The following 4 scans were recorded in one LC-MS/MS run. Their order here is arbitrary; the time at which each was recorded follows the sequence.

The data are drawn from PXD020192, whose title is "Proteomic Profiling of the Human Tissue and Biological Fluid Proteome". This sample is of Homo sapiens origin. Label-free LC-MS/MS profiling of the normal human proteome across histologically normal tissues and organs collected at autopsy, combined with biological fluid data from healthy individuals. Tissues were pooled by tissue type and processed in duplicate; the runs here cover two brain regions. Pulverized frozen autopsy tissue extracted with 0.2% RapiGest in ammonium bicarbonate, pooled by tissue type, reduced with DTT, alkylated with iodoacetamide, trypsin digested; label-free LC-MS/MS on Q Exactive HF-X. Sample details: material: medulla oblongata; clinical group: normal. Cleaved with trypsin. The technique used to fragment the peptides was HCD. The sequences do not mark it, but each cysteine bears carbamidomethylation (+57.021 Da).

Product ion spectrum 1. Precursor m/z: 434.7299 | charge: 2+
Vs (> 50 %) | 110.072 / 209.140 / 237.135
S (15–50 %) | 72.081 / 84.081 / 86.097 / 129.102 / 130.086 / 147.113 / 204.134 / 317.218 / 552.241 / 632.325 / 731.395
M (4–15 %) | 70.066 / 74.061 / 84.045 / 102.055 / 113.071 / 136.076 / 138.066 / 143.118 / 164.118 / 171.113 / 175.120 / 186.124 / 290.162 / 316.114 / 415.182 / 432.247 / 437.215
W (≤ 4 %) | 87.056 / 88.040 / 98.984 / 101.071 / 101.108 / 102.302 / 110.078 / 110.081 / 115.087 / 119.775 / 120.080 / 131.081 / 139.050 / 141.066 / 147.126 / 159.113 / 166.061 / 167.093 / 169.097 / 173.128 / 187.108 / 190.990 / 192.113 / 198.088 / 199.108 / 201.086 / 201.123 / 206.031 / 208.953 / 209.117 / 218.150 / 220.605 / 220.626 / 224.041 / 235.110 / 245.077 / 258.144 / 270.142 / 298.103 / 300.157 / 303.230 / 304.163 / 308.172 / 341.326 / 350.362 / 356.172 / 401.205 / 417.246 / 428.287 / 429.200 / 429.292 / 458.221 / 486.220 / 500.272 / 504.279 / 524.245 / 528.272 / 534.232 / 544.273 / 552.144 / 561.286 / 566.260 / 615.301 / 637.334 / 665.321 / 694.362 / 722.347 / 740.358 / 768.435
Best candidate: HVAEDLGK
P(correct): 99%
Fragment assignments: 110.072 (imm H); 209.140 (a2); 237.135 (b2); 204.134 (y2); 129.102 (y1-H2O); 84.081 (imm K-NH3); 632.325 (y6); 86.097 (imm L/I); 317.218 (y3); 147.113 (y1); 552.241 (b5); 130.086 (y1-NH3); 72.081 (imm V); 731.395 (y7); 316.114 (internal AED); 186.124 (y2-H2O); 143.118 (internal VA-CO); 432.247 (y4); 415.182 (internal VAED); 437.215 (b4); 102.055 (imm E); 290.162 (b3-H2O); 84.045 (imm E-H2O); 171.113 (internal VA); 561.286 (y5); 308.172 (b3); 637.334 (a6); 101.108 (imm K); 722.347 (b7); 187.108 (y2-NH3); 88.040 (imm D); 534.232 (b5-H2O); 615.301 (y6-NH3); 665.321 (b6); 201.086 (internal AE); 245.077 (internal ED); 429.200 (internal AEDL); 524.245 (a5); 300.157 (internal VAE); 298.103 (internal AED-H2O)
Eluted at 12.0 min

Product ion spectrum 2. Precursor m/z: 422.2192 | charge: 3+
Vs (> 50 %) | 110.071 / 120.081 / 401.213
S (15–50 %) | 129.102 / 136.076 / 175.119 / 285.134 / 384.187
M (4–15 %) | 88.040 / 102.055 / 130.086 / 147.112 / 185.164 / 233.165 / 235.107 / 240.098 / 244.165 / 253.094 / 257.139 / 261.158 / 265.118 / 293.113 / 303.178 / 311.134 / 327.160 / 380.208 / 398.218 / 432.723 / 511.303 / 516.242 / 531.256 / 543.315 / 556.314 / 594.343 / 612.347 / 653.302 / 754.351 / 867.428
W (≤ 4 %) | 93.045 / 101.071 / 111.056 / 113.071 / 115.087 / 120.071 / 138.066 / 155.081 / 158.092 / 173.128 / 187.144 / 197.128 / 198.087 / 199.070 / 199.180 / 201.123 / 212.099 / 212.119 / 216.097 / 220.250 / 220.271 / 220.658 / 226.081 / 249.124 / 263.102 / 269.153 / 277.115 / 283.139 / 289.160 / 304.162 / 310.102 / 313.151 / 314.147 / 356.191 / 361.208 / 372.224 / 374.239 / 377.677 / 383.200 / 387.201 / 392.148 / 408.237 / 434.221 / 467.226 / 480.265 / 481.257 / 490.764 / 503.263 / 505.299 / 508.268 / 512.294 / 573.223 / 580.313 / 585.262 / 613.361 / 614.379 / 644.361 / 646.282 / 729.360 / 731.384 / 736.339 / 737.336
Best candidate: HFILTHDPER
P(correct): 99%
Fragment assignments: 110.071 (imm H); 120.081 (imm F); 401.213 (y3); 384.187 (y3-NH3); 175.119 (y1); 285.134 (b2); 257.139 (a2); 516.242 (y4); 398.218 (b3); 88.040 (imm D); 594.343 (b5-H2O); 233.165 (internal FI-CO); 653.302 (y5); 253.094 (internal HD); 754.351 (y6); 327.160 (y5++); 380.208 (b3-H2O); 102.055 (imm E); 432.723 (b7++); 261.158 (internal FI); 511.303 (b4); 867.428 (y7); 612.347 (b5); 158.092 (y1-NH3); 377.677 (y6++); 304.162 (y2); 736.339 (y6-H2O); 481.257 (b8++); 434.221 (y7++); 383.200 (y3-H2O); 467.226 (internal LTHD); 490.764 (y8++)
Eluted at 28.4 min

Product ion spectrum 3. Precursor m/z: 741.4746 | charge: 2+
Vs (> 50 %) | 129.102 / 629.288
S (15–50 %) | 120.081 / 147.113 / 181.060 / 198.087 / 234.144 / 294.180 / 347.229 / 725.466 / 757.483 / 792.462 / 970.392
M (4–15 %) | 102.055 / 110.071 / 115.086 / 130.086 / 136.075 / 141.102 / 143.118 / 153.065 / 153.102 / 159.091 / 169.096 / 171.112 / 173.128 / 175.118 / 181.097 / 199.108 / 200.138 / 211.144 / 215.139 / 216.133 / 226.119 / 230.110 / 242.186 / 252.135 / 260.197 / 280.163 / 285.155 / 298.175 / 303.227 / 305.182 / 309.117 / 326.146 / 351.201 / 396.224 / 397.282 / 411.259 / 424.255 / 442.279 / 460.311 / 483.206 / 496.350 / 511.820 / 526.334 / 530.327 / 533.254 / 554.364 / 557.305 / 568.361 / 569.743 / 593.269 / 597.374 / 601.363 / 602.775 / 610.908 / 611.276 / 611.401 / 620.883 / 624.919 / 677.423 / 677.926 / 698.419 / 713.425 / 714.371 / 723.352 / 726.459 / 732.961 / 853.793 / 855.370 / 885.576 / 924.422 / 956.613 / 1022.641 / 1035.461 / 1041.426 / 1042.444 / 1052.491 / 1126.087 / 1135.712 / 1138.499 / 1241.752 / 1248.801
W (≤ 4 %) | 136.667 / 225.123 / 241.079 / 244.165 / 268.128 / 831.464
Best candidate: KLGNLAKPTVIISK
P(correct): 99%
Fragment assignments: 129.102 (y1-H2O); 234.144 (y2); 147.113 (y1); 757.483 (y7); 347.229 (y3); 725.466 (b7); 1135.712 (b11); 597.374 (b6); 732.961 (parent-NH3++); 130.086 (y1-NH3); 568.361 (b11++); 620.883 (y12++); 1248.801 (b12); 216.133 (y2-H2O); 1022.641 (b10); 956.613 (y9); 526.334 (b5); 511.820 (b10++); 885.576 (y8); 460.311 (y4); 677.926 (y13++ isotope); 285.155 (internal LGN); 298.175 (internal PTV); 411.259 (internal PTVI); 396.224 (b4-NH3); 677.423 (y13++); 242.186 (b2); 280.163 (internal PTV-H2O)
Eluted at 39.6 min

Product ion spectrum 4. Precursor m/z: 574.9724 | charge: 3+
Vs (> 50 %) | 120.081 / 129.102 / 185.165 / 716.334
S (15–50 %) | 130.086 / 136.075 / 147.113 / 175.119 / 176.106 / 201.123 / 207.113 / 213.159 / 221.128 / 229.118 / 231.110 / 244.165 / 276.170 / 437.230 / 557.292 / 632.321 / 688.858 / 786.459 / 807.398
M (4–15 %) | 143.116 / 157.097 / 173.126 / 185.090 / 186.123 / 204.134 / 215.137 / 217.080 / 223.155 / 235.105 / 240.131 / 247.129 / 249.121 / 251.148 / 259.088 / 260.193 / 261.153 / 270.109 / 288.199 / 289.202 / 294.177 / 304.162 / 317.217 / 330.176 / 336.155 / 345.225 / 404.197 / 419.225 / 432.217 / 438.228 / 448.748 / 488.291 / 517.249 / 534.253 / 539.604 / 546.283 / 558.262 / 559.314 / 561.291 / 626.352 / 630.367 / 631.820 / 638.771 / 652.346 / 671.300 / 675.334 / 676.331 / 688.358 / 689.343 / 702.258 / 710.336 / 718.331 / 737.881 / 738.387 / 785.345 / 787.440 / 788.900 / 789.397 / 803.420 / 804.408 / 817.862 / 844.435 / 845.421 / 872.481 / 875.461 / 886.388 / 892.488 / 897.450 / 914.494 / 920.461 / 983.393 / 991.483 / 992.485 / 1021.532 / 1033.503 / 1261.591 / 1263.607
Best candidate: FTVLTESAAKNTDAVR
P(correct): 99%
Fragment assignments: 120.081 (imm F); 175.119 (y1); 221.128 (a2); 632.321 (b12++); 688.858 (y13++ isotope); 231.110 (b2-H2O); 249.121 (b2); 738.387 (y14++ isotope); 688.358 (y13++); 345.225 (y3); 631.820 (y12++); 737.881 (y14++); 330.176 (b3-H2O); 920.461 (b9); 675.334 (y6); 561.291 (y5); 803.420 (y7)
Eluted at 42.2 min